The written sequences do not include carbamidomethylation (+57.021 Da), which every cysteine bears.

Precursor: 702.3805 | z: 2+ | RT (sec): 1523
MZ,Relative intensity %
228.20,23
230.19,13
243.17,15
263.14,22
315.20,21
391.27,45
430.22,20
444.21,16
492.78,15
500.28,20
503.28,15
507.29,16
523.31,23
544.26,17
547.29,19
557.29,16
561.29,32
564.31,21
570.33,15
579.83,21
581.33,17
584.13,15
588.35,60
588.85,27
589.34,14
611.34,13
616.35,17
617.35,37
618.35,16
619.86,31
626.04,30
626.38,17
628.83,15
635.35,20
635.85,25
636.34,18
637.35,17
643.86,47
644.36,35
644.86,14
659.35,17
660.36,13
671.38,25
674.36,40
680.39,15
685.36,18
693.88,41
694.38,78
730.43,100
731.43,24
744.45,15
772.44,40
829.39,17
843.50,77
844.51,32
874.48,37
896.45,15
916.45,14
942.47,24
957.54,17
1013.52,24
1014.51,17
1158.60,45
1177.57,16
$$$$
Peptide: VKYPEIINSNQV (confidence 99%)
Mods: none
Chemical formula: C63H102N16O20
Error: +0.6 ppm
Explained intensity: 38%
Cleavages seen: 8 of 11
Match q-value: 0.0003
From protein: Secretogranin-2 (SCG2, P13521)
Species: Homo sapiens
Peptide ends: one end was not made by the enzyme
Annotation:
  228.20 b(2)
  391.27 b(3)
  430.22 y(4)-NH3
  544.26 y(5)-NH3
  561.29 y(5)
  617.35 b(5)
  618.35 b(5) iso1
  643.86 b(11)²⁺ or y(11)-H2O²⁺
  674.36 y(6)
  730.43 b(6)
  731.43 b(6) iso1
  843.50 b(7)
  844.51 b(7) iso1
  916.45 y(8)
  957.54 b(8)
  1013.52 y(9)
  1014.51 y(9) iso1
  1158.60 b(10)

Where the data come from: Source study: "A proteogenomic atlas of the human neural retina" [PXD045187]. The biological source of the sample is Homo sapiens. Retina homogenised, reduced/alkylated, in-solution digestion with trypsin, chymotrypsin or LysC+AspN; Evosep One C18 (30 samples/day), timsTOF Pro 2, positive mode dda-PASEF. Sample conditions: material: neural retina; clinical group: healthy (no visual impairment). Digestion protease: chymotrypsin. Acquired on timsTOF Pro 2. Expect fragment mass errors of up to 0.5 m/z.